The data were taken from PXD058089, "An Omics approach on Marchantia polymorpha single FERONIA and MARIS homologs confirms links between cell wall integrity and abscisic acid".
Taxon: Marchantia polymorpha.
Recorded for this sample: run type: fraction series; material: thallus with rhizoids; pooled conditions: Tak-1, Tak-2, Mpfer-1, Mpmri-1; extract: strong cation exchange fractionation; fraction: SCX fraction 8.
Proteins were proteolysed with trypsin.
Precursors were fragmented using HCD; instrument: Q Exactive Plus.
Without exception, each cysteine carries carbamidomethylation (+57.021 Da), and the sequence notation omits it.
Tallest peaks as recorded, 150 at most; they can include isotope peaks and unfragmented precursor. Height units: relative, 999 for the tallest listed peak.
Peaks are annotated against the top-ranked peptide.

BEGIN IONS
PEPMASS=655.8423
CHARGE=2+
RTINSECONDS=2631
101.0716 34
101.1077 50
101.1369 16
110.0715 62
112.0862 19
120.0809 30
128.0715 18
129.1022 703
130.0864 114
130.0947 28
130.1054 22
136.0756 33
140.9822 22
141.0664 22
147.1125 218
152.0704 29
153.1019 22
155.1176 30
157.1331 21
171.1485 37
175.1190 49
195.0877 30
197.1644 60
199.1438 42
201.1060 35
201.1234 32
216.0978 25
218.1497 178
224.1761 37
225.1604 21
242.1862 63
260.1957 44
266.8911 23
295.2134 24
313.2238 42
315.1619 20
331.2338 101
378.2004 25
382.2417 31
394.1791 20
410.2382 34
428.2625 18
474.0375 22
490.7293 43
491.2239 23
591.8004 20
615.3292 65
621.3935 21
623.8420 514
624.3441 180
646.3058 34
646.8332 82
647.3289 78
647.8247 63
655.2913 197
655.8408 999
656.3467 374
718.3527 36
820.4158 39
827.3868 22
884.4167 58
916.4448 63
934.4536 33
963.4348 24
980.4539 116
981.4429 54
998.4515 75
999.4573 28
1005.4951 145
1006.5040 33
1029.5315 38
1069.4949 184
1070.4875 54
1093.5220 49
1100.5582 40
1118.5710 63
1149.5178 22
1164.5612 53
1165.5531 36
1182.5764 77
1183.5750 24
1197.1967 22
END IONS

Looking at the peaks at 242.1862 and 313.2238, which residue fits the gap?
It works out to 71.0376, which fits alanine (A) (residue mass 71.0371).

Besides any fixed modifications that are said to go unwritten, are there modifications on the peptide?
Yes - oxidation on M7.

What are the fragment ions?
a1 = 101.1077, F immonium = 120.0809, y1-H2O = 129.1022, y1-NH3 = 130.0864, y1-H2O isotope = 130.1054, y1 = 147.1125, y2-NH3 = 201.1234, y2 = 218.1497, b2-H2O = 224.1761, b2-NH3 = 225.1604, b2 = 242.1862, b3-H2O = 295.2134, b3 = 313.2238, y3 = 331.2338, b4-NH3 = 410.2382, b9++ = 490.7293, y9-NH3++ = 491.2239, y11++ = 591.8004, precursor-CH4SO++ = 623.8420, precursor-CH4SO++ isotope = 624.3441, precursor-H2O++ = 646.8332, precursor-H2O++ isotope = 647.3289, precursor-H2O++ 2nd isotope = 647.8247, precursor++ = 655.8408, precursor++ isotope = 656.3467, b7 = 718.3527, y8-CH4SO = 820.4158, y7 = 827.3868, y8 = 884.4167, b9-CH4SO = 916.4448, b9-NH3 = 963.4348, b9 = 980.4539, y9-NH3 = 981.4429, y9 = 998.4515, y9 isotope = 999.4573, y10-CH4SO = 1005.4951, y10-CH4SO isotope = 1006.5040, b10-CH4SO = 1029.5315, y10 = 1069.4949, b10 = 1093.5220, b11 = 1164.5612, y11 = 1182.5764, y11 isotope = 1183.5750

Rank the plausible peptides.
KLANGSM[+15.9949]FDIAK, very strong, 99%

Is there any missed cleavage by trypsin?
1 missed, following K1.

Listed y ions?
y1, y2, y3, y7, y8, y9, y10 and y11.

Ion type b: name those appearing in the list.
b2, b3, b7, b9, b10 and b11.